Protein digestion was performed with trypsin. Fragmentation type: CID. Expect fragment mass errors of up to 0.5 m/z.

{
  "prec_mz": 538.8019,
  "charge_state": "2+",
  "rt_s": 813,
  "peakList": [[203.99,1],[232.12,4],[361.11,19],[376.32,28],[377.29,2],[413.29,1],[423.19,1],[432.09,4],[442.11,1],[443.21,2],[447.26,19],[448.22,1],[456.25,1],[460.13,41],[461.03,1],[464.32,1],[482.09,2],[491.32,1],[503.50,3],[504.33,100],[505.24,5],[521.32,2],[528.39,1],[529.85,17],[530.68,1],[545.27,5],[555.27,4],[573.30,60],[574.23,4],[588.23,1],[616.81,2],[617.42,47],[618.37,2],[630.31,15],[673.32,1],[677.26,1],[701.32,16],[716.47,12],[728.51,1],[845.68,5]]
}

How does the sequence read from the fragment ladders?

The precursor appears at m/z 538.8019 with charge 2+; its neutral mass is 1075.589 Da.

In the y series, reading runs from the C-terminus and begins at water plus a proton (19.018):
y1 376.32: +357.30 = K(+229.16)
y2 447.26: +70.94 = A
y3 504.33: +57.07 = G
y4 617.42: +113.09 = L/I
y5 716.47: +99.05 = V
End of the y ladder to MH+: 360.13 = a gap, not read here

b ladder, read from the N-terminal end, beginning with a proton (1.007):
b2 232.12: +231.11 = maybe A + C(+57.02); order not shown
b3 361.11: +128.99 = E
b4 460.13: +99.02 = V
b5 573.30: +113.17 = L/I
b6 630.31: +57.01 = G
b7 701.32: +71.01 = A
Final b -> MH+ less water: 357.27 = K(+229.16)

The steps fix {231.11}EVLGAK[+229.1629], where a mass stands for residues that they leave open. I and L are not distinguished.

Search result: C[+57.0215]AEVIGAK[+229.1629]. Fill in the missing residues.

231.11: C[+57.0215]A, 231.068 by calculation
Total: 1075.590 Da calculated, 1075.589 Da from the precursor.

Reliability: very high, 99%
Identified fragments: b2 232.12; b3 361.11; y1 376.32; y1 iso1 377.29; a4 432.09; y2 447.26; y2 iso1 448.22; b4 460.13; b4 iso1 461.03; y3 504.33; y3 iso1 505.24; p-H2O²⁺ 529.85; a5 545.27; b5-H2O 555.27; b5 573.30; b5 iso1 574.23; y4 617.42; y4 iso1 618.37; b6 630.31; b7 701.32; y5 716.47